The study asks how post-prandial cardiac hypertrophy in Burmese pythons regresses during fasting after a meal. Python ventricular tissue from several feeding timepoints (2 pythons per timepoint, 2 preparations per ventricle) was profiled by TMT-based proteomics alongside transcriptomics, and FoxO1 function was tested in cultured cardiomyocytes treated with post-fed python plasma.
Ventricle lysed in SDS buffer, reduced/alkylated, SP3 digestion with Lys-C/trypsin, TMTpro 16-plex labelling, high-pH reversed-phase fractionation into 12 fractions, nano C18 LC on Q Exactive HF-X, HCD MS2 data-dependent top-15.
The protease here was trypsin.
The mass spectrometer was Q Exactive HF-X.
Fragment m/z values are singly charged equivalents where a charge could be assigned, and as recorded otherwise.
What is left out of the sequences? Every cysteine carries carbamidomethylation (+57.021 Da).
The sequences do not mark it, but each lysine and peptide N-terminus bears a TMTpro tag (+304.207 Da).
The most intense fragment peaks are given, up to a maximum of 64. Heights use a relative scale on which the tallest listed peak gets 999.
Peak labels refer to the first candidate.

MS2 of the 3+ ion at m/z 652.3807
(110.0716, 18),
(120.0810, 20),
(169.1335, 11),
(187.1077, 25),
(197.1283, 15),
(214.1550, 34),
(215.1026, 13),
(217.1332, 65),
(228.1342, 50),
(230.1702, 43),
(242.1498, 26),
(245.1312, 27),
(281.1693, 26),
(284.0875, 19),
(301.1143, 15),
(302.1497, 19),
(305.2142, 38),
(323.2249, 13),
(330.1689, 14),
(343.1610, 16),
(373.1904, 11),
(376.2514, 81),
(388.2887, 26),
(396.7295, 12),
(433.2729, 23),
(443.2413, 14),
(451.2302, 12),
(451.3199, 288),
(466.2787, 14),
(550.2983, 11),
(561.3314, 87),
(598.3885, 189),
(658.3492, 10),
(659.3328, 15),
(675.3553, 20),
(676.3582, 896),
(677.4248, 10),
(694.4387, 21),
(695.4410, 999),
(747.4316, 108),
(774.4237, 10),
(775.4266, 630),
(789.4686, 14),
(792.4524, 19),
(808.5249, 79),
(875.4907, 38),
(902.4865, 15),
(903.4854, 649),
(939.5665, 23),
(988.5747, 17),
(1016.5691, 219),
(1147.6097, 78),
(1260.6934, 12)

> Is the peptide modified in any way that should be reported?
None to report.

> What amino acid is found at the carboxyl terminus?
Lysine [K].

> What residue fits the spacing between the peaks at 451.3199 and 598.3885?
The distance between the peaks is 147.0686, which fits the residue mass of phenylalanine (F), 147.0684.

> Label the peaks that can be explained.
y1: 451.32
y2: 598.39
y3: 695.44
y4: 808.52
y5: 939.57
b1: 376.25
b2: 433.27
b3: 561.33
b4: 676.36
b5: 775.43
b6: 903.49
b7: 1016.57
b8: 1147.61
b9: 1260.69
b4-H2O: 658.35
b4-NH3: 659.33
a5: 747.43
a6: 875.49
a7: 988.57
internal DV-CO: 187.11
internal QI-CO: 214.16
internal DV: 215.10
internal VQ: 228.13
internal QI: 242.15
internal IM: 245.13
internal GQD: 301.11
internal QDV: 343.16
internal QIM: 373.19
imm. F: 120.08
whole tag: 305.21

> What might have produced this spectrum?
AGQDVQIMIPFK 99%

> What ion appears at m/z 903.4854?
Ion b6 is the peak at m/z 903.4854: the first 6 residues (AGQDVQ), charge 1+.

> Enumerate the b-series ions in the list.
b1, b2, b3, b4, b5, b6, b7, b8 and b9.

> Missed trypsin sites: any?
None present.

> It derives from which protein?
Titin (TTN, A0A9F5I8Y1), residues 26577 to 26588.